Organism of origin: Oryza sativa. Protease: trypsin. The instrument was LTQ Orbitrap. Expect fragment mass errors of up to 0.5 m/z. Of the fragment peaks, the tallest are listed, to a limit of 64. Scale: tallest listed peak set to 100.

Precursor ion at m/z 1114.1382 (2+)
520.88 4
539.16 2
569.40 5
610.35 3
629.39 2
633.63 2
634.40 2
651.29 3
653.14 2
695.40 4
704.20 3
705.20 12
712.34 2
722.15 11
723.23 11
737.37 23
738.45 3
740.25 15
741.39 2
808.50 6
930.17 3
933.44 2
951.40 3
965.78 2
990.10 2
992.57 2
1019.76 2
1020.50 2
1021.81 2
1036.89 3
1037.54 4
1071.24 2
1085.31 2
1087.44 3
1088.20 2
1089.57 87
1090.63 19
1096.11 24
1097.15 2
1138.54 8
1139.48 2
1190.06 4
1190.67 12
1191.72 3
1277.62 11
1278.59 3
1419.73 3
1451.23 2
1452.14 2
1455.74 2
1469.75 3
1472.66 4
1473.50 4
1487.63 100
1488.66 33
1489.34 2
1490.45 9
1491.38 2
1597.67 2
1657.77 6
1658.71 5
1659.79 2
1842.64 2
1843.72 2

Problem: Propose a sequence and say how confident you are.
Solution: ALLASNGLPLSTPPSAPAPSPLR, probability 0.99

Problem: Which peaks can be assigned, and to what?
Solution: 569.40 y5, 610.35 b7-NH3, 712.34 a8, 722.15 b8-H2O, 723.23 b8-NH3, 737.37 y7, 738.45 y7 isotope, 740.25 b8, 741.39 b8 isotope, 808.50 y8, 930.17 y19^2, 933.44 b10-NH3, 992.57 y10, 1020.50 b11-NH3, 1037.54 b11, 1089.57 y11, 1090.63 y11 isotope, 1138.54 b12, 1139.48 b12 isotope, 1190.67 y12, 1191.72 y12 isotope, 1277.62 y13, 1278.59 y13 isotope, 1419.73 b15, 1469.75 y15-H2O, 1472.66 b16-H2O, 1487.63 y15, 1488.66 y15 isotope, 1657.77 y17

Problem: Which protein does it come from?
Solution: Protein DETOXIFICATION (OsJ_30230, B9G4W2), residues 69 to 91; number of other genes with the same peptide: 2.